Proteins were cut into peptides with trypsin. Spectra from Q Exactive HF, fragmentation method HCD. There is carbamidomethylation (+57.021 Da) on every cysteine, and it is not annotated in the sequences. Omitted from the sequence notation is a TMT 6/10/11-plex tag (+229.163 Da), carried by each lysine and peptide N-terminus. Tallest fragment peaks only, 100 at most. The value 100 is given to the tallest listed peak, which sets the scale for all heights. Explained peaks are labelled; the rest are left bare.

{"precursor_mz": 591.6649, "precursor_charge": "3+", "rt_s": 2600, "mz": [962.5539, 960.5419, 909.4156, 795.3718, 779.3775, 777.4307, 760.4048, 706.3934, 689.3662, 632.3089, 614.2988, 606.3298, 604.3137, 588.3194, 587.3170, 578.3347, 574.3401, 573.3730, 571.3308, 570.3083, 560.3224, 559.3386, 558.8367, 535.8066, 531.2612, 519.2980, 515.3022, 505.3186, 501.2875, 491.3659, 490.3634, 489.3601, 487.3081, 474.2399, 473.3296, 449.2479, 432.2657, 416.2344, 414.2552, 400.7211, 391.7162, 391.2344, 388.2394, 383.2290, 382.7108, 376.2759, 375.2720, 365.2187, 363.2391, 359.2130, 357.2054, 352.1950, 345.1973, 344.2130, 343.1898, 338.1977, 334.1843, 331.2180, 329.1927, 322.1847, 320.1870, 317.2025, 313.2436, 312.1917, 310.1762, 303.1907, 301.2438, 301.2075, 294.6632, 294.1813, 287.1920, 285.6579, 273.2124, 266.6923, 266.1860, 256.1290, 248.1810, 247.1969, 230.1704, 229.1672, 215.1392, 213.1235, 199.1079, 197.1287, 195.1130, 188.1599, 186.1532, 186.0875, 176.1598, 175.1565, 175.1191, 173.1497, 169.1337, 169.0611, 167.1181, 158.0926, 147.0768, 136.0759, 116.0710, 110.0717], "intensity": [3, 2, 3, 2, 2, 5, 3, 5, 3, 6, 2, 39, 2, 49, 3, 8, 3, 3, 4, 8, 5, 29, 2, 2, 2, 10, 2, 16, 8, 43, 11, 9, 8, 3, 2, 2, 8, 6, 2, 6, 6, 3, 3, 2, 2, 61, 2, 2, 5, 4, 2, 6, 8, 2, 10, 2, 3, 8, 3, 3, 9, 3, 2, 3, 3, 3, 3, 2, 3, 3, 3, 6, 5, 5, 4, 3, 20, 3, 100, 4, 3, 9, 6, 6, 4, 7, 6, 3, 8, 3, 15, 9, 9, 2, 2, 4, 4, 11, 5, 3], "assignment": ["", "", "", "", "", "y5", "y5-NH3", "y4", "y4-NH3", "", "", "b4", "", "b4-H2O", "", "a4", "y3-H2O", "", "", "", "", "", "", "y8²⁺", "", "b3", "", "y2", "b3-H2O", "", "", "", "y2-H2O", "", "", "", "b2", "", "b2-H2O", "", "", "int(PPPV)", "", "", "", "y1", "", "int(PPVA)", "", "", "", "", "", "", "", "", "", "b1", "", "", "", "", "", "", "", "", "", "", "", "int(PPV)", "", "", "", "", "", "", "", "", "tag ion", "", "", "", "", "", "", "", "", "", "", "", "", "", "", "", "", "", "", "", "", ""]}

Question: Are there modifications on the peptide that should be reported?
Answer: No.

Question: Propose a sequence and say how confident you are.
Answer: TTSSPPPVANSEK
Estimated confidence: secure

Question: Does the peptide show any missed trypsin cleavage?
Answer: No missed sites.

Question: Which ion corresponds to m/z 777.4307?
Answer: m/z 777.4307 is assigned as y5, that is, the last 5 residues (ANSEK), charge 1+.